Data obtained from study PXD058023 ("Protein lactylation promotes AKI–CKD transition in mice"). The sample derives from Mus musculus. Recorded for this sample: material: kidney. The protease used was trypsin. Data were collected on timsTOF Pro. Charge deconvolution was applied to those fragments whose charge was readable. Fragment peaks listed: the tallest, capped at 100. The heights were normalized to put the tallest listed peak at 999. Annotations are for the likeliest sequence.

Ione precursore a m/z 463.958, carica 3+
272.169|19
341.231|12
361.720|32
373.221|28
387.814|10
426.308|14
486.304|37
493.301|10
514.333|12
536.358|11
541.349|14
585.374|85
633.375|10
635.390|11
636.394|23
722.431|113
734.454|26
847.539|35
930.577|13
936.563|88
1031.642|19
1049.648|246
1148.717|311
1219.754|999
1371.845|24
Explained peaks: 272.17 is y2, 373.22 is y3, 486.30 is y4, 585.37 is y5, 722.43 is y6, 361.72 is y6^2, 936.56 is y7, 1049.65 is y8, 1148.72 is y9, 1219.75 is y10, 1031.64 is y8-H2O
Peptide call: GLAVLK(hib)HVLTPR
Conf.: 0.90
Runners-up: n/a
Calculated monoisotopic mass: 1388.8504 Da
Intensity explained: 90%
From protein: 1-acyl-sn-glycerol-3-phosphate acyltransferase epsilon (Agpat5, Q9D1E8)
Location: 196-207
Neutral mass: 1388.852 Da
Order not fixed by the main ion series: G1-L2, P11-R12